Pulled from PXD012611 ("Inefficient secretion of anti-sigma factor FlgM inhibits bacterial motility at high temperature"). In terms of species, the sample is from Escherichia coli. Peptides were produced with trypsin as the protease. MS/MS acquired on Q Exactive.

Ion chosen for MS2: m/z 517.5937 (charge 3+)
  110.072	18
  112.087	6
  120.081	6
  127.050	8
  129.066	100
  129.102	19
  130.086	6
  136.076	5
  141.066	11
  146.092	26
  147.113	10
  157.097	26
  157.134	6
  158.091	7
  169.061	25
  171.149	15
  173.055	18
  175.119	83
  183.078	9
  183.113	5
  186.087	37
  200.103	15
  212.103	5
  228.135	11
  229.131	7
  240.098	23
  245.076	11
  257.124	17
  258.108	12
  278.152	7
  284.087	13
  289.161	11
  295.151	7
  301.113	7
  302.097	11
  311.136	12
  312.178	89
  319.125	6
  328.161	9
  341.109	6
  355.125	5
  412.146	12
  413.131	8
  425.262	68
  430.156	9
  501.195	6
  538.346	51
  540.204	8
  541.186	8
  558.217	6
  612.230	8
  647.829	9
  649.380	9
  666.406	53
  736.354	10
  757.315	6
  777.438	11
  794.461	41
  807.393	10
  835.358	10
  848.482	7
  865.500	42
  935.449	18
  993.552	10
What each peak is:
ion	m/z
imm(H)	110.072
imm(R-17)	112.087
b2	129.066
y1-17	158.091
int(GD)	173.055
y1	175.119
int(GQ)	186.087
int(QA)	200.103
a3	229.131
b3-17	240.098
int(DE)	245.076
b3	257.124
int(EQ)	258.108
int(GDE-18)	284.087
y2-17	295.151
int(QGD)	301.113
int(GDE)	302.097
y2	312.178
int(QAQ)	328.161
b5-17	412.146
y3	425.262
int(QGDE)	430.156
y4	538.346
b6-18	540.204
b6-17	541.186
b6	558.217
y11^2	647.829
y5-17	649.380
y5	666.406
b8	757.315
y6-17	777.438
y6	794.461
y7-17	848.482
y7	865.500
y8	993.552
Assignment: AGQGDEQAQQLIHR
Estimated confidence: confident, 99%
Alternatives: -
Elemental formula: C63H103N23O23 | Calculated mass: 1549.7597 Da | Precursor error: -0.3 ppm | Matched intensity: 73% | Cleavages seen: 10 of 13 | Neutral mass: 1549.759 Da | Order not fixed by the main ion series: A1-G2, G4-E6